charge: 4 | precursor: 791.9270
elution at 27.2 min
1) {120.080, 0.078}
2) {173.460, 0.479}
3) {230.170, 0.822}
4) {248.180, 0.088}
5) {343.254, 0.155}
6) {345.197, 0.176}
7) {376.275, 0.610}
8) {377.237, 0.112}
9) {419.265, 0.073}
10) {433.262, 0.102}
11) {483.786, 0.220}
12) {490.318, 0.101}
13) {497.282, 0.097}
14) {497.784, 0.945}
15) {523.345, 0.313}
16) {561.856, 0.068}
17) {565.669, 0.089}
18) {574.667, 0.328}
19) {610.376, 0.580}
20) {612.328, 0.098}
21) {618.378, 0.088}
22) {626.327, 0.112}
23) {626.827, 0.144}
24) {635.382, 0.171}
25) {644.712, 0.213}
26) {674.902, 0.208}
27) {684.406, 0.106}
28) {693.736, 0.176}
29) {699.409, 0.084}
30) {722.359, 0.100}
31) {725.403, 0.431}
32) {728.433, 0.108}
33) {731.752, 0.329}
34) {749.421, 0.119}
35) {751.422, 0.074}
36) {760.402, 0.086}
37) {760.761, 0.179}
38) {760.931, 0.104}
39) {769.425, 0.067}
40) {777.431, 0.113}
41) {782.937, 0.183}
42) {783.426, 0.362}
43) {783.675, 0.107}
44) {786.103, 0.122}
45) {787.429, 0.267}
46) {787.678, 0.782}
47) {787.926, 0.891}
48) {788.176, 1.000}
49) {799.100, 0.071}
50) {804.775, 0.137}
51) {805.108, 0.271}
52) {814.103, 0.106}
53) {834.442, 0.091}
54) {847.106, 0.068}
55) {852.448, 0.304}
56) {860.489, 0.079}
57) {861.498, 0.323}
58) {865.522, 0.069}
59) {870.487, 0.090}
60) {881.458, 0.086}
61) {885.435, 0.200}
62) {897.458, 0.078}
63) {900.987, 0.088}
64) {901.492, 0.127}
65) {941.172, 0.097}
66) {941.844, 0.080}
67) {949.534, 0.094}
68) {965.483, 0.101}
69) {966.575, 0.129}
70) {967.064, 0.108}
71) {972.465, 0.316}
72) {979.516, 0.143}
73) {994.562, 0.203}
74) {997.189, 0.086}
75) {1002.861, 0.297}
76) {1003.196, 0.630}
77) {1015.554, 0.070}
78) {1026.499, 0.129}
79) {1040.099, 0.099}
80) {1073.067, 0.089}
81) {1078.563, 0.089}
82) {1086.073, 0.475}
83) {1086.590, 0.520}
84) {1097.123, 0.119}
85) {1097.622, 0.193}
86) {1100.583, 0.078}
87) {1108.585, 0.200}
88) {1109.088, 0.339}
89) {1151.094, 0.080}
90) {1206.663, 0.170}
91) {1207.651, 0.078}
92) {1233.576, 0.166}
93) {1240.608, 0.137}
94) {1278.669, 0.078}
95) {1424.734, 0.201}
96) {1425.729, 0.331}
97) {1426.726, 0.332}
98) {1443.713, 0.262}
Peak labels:
y1 +K(+229.16): 376.28
y2 +F: 523.35
y3 +S: 610.38
y4 +D: 725.40
y5 +C(+57.02): 885.44
y6 +S: 972.47
y8 +FN: 1233.58
y10 +PL: 1443.71
y10++: 722.36
y11++ +K(+229.16): 900.99
y14++ +PC(+57.02)I: 1086.07
b1 +(+229.16)-D: 345.20
b3 +K(+229.16)Y: 865.52
b3++: 433.26
b4 +E: 994.56
b4++: 497.78
b6++ +PC(+57.02): 626.33
b8++ +IK(+229.16): 861.50
b8+++: 574.67
b10+++ +PL: 644.71
b11++ +F: 1040.10
b11+++: 693.74
b12++ +N: 1097.12
b12+++: 731.75
b13+++ +S: 760.76
b14+++ +C(+57.02): 814.10
b15+++ +D: 852.45
b16+++ +S: 881.46
parent-H2O++++: 787.43
parent-NH3++++: 787.68
internal-PC(+57.02)IK(+229.16): 728.43
imm. F: 120.08
whole tag: 230.17
b6++ iso1: 626.83
parent-NH3++++ iso1: 787.93
parent-NH3++++ iso2: 788.18
y11++ iso1: 901.49
b12++ iso1: 1097.62
Likeliest peptide: (+229.16)-DK(+229.16)YEPC(+57.02)IK(+229.16)PLFNSC(+57.02)DSFK(+229.16) (confidence 0.99)
Modifications: a TMT 6/10/11-plex tag on the N-terminus, a TMT 6/10/11-plex tag on K2, carbamidomethylation on C6, a TMT 6/10/11-plex tag on K8, carbamidomethylation on C14 and a TMT 6/10/11-plex tag on K18
Chemical formula: C132[13C]16H230N28[15N]4O39S2
Calculated mass: 3163.6858 Da
Intensity explained: 56%
Bonds covered: 14 of 17
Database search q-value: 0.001
Species: Homo sapiens
Specificity: one end was not made by the enzyme

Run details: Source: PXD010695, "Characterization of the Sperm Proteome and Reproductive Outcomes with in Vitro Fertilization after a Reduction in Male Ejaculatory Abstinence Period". The biological material was derived from Homo sapiens. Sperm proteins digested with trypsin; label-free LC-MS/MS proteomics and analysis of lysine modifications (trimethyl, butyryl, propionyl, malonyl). The sample: material: sperm from semen; clinical group: normal. Peptides were produced with trypsin as the protease. Acquisition: HCD on Orbitrap Fusion.